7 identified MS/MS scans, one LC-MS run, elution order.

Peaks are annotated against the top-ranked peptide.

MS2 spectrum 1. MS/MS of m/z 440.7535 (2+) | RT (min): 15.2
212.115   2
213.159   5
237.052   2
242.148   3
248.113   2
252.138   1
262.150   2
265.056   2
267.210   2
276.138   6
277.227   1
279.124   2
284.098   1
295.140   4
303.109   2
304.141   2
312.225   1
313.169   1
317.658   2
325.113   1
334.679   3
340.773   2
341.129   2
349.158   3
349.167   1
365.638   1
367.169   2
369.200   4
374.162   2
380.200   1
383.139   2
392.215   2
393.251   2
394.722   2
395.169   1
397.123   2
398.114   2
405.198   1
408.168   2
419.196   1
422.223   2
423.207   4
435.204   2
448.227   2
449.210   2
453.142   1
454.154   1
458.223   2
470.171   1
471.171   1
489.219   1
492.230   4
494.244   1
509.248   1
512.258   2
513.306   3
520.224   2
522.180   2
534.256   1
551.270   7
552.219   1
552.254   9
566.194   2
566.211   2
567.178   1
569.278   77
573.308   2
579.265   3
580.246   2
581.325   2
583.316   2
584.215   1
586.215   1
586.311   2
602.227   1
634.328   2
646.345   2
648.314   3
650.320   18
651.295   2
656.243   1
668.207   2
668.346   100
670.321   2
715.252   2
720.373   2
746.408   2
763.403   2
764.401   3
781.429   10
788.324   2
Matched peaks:
ion	m/z
y3 +GHR	369.200
y5 +EA	569.278
y6 +V	668.346
y6(2+)	334.679
y7 +L	781.429
b2 +VL	213.159
b3 +V	312.225
y4-H2O	422.223
y4-NH3	423.207
y5-H2O	551.270
y5-NH3	552.254
y5-H2O(2+)	276.138
y7-NH3	764.401
EAGH internal	395.169
Proposed sequence: VLVEAGHR
Certainty: 0.98
PTMs: none
Monoisotopic mass: 879.4926 Da
Intensity explained: 60%
Backbone bonds with an ion: 4 of 7
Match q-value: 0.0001
Organism: Caulobacter vibrioides

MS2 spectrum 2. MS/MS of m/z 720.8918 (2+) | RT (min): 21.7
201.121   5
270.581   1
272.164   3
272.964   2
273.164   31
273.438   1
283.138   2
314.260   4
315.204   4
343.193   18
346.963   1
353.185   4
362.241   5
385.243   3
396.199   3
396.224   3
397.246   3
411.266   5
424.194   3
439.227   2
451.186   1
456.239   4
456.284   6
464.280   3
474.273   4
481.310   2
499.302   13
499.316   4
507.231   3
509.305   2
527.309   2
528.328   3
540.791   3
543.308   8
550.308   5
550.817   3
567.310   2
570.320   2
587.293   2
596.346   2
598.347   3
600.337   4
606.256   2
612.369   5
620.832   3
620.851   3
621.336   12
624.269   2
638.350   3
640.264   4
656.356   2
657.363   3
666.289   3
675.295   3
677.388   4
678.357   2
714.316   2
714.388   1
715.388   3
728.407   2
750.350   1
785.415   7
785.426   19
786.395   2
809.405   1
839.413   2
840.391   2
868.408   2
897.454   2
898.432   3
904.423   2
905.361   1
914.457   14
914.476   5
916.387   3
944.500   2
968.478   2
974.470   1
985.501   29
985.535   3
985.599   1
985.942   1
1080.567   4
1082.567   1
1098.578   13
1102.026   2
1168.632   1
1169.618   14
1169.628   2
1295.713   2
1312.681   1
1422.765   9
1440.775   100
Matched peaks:
ion	m/z
y3 +SKK	362.241
y4 +H	499.302
y5 +T	600.337
y6 +N	714.388
y7 +A	785.426
y8 +E	914.476
y9 +A	985.501
y10 +L	1098.578
y11 +A	1169.628
y12(2+) +A	620.832
y13(2+) +L	677.388
b2 +SL	201.121
b3 +A	272.164
b4 +A	343.193
b5 +L	456.284
b6 +A	527.309
b7 +E	656.356
y8-NH3	897.454
y9-NH3	968.478
y10-H2O	1080.567
y10-H2O(2+)	540.791
b6-H2O	509.305
b7-H2O	638.350
a4	315.204
p	1440.775
ANTH internal	424.194
Proposed sequence: SLAALAEANTHSKK
Certainty: 0.99
PTMs: none
Monoisotopic mass: 1439.7732 Da
Intensity explained: 51%
Backbone bonds with an ion: 11 of 13
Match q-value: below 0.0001
Organism: Caulobacter vibrioides

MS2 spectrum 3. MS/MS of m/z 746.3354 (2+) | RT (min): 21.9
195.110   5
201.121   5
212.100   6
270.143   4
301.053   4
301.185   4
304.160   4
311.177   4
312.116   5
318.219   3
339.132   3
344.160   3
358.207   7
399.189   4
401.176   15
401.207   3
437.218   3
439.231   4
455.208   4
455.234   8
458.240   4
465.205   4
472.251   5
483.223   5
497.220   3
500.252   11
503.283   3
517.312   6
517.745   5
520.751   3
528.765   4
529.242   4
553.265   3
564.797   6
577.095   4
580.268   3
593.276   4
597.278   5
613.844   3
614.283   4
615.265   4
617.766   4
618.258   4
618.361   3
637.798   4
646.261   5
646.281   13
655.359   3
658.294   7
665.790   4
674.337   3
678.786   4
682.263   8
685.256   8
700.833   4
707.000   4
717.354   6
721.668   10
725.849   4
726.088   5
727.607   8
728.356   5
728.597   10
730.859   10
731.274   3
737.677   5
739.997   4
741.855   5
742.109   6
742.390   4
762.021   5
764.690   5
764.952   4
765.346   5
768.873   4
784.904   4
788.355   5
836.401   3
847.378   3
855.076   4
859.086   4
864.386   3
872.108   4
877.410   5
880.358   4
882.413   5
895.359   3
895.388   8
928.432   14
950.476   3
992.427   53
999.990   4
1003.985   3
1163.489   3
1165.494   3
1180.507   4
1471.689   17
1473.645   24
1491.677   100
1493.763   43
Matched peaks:
ion	m/z
y2 +ER	304.160
y5 +M[+15.9949]AC[+57.0215]	682.263
y8 +PNV	992.427
y10 +GN	1163.489
y11(2+) +A	617.766
y12(2+) +G	646.281
b2 +VT	201.121
b6	500.252
y8-CH4SO	928.432
b6-NH3	483.223
b7-NH3	580.268
a6	472.251
Proposed sequence: VTGAGNPNVM[+15.9949]AC[+57.0215]ER
Certainty: 0.99
PTMs: oxidation on M10 and carbamidomethylation on C12
Monoisotopic mass: 1490.6606 Da
Intensity explained: 18%
Backbone bonds with an ion: 6 of 13
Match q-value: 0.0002
Organism: Caulobacter vibrioides

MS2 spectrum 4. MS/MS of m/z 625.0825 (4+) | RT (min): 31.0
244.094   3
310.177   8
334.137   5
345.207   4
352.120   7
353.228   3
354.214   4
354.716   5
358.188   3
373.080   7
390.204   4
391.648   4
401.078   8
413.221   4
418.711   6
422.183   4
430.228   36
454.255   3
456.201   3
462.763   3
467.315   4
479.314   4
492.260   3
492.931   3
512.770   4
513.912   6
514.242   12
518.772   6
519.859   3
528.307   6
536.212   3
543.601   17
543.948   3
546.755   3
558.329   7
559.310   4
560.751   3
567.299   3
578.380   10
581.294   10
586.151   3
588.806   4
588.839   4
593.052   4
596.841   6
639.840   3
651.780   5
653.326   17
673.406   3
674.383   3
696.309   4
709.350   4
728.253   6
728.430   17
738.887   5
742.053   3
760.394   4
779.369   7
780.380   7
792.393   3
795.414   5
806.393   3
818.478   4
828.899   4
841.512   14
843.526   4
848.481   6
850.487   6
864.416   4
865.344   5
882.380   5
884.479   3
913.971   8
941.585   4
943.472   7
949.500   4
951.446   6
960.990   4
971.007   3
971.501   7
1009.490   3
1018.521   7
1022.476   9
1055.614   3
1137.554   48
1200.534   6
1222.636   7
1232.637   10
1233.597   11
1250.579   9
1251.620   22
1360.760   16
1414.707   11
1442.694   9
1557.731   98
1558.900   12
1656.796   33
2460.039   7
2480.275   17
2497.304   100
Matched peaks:
ion	m/z
y4	430.228
y5 +K	558.329
y7 +GL	728.430
y8 +L	841.512
y10 +DV	1055.614
y10(2+)	528.307
y11(2+) +H	596.841
y13 +PA	1360.760
y13(3+)	454.255
b3 +VRP	353.228
b5 +PK	578.380
b6(2+) +E	354.214
b10	1137.554
b12(2+) +PA	653.326
b13 +H	1442.694
b14 +D	1557.731
b14(2+)	779.369
b15 +V	1656.796
b15(2+)	828.899
b17(2+) +LG	913.971
b6-H2O(2+)	345.207
a13	1414.707
p	2497.304
Proposed sequence: VRPPKEGEEDPAHDVLGLKPGEK
Certainty: 0.95
PTMs: none
Monoisotopic mass: 2496.2973 Da
Intensity explained: 52%
Backbone bonds with an ion: 12 of 22
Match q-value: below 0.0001
Organism: Caulobacter vibrioides

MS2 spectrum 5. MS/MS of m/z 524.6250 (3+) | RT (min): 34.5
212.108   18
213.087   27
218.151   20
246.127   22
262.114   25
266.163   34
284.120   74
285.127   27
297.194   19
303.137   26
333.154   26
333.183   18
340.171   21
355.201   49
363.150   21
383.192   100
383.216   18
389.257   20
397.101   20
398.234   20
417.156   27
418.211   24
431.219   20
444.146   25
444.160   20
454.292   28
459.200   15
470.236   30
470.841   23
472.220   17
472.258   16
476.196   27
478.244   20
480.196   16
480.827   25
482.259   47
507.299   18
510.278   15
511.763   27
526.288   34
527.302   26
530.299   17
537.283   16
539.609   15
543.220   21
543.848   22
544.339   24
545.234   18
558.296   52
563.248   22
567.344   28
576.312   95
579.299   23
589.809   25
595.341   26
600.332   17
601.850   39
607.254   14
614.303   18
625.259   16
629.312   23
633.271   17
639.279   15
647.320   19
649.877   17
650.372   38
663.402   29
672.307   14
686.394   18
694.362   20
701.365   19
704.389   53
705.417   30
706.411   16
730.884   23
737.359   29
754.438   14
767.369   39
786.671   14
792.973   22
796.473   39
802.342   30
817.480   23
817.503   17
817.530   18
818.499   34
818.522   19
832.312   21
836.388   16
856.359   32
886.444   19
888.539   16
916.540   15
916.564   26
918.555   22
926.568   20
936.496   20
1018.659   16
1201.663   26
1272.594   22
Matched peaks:
ion	m/z
y2 +AK	218.151
y5 +PNF	576.312
y7 +IK	817.503
y8 +V	916.564
y10(2+) +AV	543.848
y12(2+) +PD	649.877
b7-H2O	737.359
b13-H2O(2+)	704.389
a2	246.127
Proposed sequence: LC[+57.0215]PDAVVIKPNFAK
Certainty: 0.90
PTMs: carbamidomethylation on C2
Monoisotopic mass: 1570.8541 Da
Intensity explained: 12%
Backbone bonds with an ion: 6 of 13
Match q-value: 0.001
Organism: Caulobacter vibrioides

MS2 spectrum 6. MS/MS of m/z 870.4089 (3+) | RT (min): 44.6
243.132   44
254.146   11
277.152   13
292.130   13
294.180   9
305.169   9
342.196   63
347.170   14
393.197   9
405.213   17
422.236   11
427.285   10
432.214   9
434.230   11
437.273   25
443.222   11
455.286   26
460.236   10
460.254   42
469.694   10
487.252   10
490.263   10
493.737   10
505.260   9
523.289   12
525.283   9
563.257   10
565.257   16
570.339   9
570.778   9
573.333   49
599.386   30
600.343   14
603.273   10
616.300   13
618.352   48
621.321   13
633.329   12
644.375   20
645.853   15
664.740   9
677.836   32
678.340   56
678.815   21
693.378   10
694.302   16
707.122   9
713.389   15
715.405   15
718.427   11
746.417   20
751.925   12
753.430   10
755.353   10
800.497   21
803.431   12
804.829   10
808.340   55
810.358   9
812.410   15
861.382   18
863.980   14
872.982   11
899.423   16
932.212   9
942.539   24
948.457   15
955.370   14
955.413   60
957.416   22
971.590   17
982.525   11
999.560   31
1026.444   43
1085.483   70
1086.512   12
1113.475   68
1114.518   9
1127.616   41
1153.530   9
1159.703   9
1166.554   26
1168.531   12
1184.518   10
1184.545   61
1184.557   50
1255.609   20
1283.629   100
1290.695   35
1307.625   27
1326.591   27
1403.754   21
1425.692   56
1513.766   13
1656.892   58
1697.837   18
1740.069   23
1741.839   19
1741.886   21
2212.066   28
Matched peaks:
ion	m/z
y3 +QER	432.214
y4 +M	563.257
y5 +M	694.302
y6 +N	808.340
y7 +F	955.413
y8 +A	1026.444
y9 +S	1113.475
y10 +A	1184.518
y12 +AA	1326.591
b5	523.289
b8 +MTG	812.410
b9 +S	899.423
b11 +GE	1085.483
b12 +V	1184.557
b13 +V	1283.629
b15 +AA	1425.692
y7-NH3(2+)	469.694
b12-H2O	1166.554
PPLN internal	422.236
Proposed sequence: TPPLNMTGSGEVVAAASAFNMMQER
Certainty: 0.99
PTMs: none
Monoisotopic mass: 2608.2084 Da
Intensity explained: 30%
Backbone bonds with an ion: 14 of 24
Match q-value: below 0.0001
Organism: Caulobacter vibrioides

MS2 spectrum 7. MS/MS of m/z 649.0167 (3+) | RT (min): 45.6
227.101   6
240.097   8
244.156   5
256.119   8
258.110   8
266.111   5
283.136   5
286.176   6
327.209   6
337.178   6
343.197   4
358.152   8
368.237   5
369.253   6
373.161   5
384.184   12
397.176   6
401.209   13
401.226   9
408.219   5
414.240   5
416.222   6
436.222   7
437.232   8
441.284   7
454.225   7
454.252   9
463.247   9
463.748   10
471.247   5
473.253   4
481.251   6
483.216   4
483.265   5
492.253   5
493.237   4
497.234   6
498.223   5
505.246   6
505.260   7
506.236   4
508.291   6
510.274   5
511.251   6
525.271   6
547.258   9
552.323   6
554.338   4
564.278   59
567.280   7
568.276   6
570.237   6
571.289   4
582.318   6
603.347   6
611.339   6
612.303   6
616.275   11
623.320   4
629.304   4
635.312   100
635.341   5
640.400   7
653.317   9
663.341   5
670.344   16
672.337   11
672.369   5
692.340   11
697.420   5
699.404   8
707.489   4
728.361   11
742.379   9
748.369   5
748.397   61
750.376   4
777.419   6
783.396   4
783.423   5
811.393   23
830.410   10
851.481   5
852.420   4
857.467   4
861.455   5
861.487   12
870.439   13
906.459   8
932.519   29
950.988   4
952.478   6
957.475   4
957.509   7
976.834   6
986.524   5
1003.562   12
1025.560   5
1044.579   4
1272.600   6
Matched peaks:
ion	m/z
y3 +PER	401.209
y4 +Y	564.278
y5 +A	635.312
y6 +L	748.397
y7 +L	861.487
y8 +A	932.519
y9 +A	1003.562
b3 +TIA	286.176
b9	742.379
y3-NH3	384.184
y4-NH3	547.258
y9-NH3	986.524
b5-H2O	454.225
b6-H2O	525.271
b8-H2O	653.317
b10-H2O	811.393
PE internal	227.101
AEG-H2O internal	240.097
AEG internal	258.110
AASL internal	343.197
Proposed sequence: TIAEGAGAASLAALLAYPER
Certainty: 0.90
PTMs: none
Monoisotopic mass: 1944.0316 Da
Intensity explained: 45%
Backbone bonds with an ion: 9 of 19
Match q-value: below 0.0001
Organism: Caulobacter vibrioides

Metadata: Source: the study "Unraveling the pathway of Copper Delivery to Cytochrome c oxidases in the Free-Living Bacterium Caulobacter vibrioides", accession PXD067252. This sample is of Caulobacter vibrioides NA1000 origin. The digesting enzyme was trypsin. These spectra were measured on timsTOF Pro.